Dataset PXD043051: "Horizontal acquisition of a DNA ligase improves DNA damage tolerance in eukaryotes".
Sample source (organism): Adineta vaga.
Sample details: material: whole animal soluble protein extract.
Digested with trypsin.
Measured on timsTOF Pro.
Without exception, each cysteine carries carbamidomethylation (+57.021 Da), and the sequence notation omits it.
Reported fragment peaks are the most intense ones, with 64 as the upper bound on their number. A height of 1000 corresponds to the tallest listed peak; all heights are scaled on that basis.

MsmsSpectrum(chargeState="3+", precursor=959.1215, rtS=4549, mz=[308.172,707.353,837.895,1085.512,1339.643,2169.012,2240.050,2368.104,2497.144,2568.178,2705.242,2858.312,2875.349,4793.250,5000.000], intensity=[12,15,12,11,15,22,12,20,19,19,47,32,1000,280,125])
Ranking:
1. LGHAEQALDLACEQHAYEFAFDIAR (90%)
Formula: C127H187N35O40S; Calculated mass: 2874.3395 Da; Share of listed intensity explained: 72%; Bonds covered: 7 of 24; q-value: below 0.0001; Neutral mass: 2874.343 Da
Matched peaks:
ion	m/z
b3	308.172
b7	707.353
y11	1339.643
y18	2169.012
y19	2240.050
y20	2368.104
y21	2497.144
y22	2568.178
y23	2705.242
parent	2875.349